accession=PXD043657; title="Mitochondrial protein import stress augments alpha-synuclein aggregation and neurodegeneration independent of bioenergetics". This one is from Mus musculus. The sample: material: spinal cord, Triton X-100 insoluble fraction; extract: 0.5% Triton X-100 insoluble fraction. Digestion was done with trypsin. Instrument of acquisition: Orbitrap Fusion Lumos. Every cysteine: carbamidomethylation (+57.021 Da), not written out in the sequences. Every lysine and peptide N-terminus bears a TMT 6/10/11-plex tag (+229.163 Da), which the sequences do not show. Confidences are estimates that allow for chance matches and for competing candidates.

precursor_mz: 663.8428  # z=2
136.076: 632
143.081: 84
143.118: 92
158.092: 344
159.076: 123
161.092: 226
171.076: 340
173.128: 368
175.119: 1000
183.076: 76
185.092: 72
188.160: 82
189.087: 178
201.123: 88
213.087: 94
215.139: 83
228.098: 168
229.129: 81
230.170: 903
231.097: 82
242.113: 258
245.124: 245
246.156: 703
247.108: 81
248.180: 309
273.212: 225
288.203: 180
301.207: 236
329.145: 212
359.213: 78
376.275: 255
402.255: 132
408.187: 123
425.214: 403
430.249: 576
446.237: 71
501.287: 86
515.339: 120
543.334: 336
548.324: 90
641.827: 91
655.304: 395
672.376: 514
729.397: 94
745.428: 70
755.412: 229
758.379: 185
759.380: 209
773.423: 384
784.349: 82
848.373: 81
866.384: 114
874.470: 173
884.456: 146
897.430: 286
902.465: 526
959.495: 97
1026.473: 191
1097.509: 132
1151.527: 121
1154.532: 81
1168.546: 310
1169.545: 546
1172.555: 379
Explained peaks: y1 at 175.119 | y3 at 425.214 | y5 at 655.304 | y6 at 784.349 | y7 at 897.430 | y8 at 1026.473 | b1 at 301.207 | b2 at 430.249 | b3 at 543.334 | b4 at 672.376 | b5 at 773.423 | b6 at 902.465 | y1-NH3 at 158.092 | y2-NH3 at 245.124 | y3-NH3 at 408.187 | b5-H2O at 755.412 | b6-H2O at 884.456 | a1 at 273.212 | a2 at 402.255 | a3 at 515.339 | a5 at 745.428 | a6 at 874.470 | int. ET-H2O at 213.087 | int. ET at 231.097 | immonium Y at 136.076 | whole tag at 230.170
Putative peptide: AEIETEYSR (confidence 0.99)
Modified residues: only the fixed ones
Molecular formula: C54[13C]4H92N13[15N]O21
Bond coverage: 7 of 8
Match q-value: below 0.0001
Protein match: SLIT-ROBO Rho GTPase-activating protein 1 (Srgap1, Q91Z69)
Residues: 57-65
Protein's organism: Mus musculus
Stretches of unproven order: Y7-S8